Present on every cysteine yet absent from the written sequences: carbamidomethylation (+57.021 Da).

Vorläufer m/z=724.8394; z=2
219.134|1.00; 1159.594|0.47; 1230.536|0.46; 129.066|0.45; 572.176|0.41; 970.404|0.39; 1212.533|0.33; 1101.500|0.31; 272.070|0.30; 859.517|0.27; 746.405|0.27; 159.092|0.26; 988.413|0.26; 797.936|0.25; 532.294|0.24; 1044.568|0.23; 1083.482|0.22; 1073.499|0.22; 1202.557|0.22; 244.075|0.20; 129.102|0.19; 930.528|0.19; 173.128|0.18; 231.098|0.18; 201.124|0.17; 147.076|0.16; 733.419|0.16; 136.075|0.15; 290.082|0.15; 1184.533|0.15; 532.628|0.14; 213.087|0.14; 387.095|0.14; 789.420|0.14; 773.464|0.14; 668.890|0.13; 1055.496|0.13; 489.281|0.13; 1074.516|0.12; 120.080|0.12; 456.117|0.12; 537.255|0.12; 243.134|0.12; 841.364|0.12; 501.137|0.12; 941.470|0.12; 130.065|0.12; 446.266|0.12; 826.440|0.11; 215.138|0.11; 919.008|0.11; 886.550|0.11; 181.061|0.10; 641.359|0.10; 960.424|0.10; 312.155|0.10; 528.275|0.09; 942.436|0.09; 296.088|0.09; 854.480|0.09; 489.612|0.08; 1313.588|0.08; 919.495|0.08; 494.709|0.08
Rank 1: ECDNALRELETV 99%
Modifications: only the fixed ones
Elemental formula: C58H97N17O24S
Calculated monoisotopic mass: 1447.6613 Da
Precursor error: +2.0 ppm
Intensity explained: 54%
Backbone bonds with an ion: 7 of 11
Labelled peaks: y2+ at 219.13 | y10+ at 1159.59 | b10+ at 1230.54 | b5-H2O+ at 572.18 | b8-H2O+ at 970.40 | b10-H2O+ at 1212.53 | b9+ at 1101.50 | b2-H2O+ at 272.07 | y6+ at 746.41 | b8+ at 988.41 | y9+ at 1044.57 | b9-H2O+ at 1083.48 | a9+ at 1073.50 | y8+ at 930.53 | ET internal at 231.10 | y2-H2O+ at 201.12 | b2+ at 290.08 | ET-H2O internal at 213.09 | b3-H2O+ at 387.10 | EL internal at 243.13 | b7-H2O+ at 841.36 | b4-H2O+ at 501.14 | EL-CO internal at 215.14 | a8+ at 960.42 | RELE internal at 528.28 | b11-H2O+ at 1313.59 | b8++ at 494.71

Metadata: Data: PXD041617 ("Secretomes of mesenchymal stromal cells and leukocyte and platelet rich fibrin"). This sample is of Homo sapiens origin. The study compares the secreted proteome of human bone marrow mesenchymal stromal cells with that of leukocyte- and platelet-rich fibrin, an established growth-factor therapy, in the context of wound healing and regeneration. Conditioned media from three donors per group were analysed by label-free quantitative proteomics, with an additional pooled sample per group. Experimental condition: material: L-PRF conditioned medium; extract: conditioned medium, 3 kDa ultrafiltration. Enzyme used for proteolysis: trypsin. For these measurements the instrument was LTQ Orbitrap Elite and fragmentation was done by HCD.